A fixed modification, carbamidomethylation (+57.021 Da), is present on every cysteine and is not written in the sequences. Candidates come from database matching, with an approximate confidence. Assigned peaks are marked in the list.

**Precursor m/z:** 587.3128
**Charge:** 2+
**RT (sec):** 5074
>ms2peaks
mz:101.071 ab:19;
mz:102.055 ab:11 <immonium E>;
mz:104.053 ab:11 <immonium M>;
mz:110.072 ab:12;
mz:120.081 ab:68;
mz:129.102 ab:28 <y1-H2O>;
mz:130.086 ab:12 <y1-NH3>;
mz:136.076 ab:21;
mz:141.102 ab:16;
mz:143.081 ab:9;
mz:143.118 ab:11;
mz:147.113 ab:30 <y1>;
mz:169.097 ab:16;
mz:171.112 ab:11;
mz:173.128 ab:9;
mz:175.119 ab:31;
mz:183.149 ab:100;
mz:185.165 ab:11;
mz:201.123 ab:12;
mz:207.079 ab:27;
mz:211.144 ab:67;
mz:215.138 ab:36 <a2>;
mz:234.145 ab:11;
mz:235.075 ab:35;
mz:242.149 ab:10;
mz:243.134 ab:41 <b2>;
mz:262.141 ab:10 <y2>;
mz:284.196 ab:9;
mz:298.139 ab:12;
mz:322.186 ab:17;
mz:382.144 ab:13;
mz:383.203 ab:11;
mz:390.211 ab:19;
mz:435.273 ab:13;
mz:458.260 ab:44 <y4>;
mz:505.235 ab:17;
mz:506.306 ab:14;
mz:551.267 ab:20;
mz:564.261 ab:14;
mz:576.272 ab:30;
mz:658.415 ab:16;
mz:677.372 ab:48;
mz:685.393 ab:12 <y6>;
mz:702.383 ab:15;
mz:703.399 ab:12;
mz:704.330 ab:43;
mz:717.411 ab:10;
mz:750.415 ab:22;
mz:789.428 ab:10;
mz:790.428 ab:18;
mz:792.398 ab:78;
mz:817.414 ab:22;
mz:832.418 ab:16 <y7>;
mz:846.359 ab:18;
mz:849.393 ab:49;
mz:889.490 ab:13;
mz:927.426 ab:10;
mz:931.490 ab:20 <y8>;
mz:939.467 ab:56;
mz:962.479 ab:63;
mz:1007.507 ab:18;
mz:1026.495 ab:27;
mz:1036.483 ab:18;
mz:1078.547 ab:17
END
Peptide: IEVM[+15.9949]NIPVDK
Conf.: very high, 99%
Elemental formula: C51H88N12O17S | Calculated mass: 1172.6111 Da | Precursor mass error: -0.1 ppm | Matched intensity: 18% | Backbone bonds with an ion: 6 of 9 | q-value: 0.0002 | Observed mass: 1172.611 Da

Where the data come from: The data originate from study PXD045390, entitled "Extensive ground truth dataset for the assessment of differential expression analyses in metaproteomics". Proteins were proteolysed with trypsin. Fragmentation: HCD; instrument: Orbitrap Exploris 480.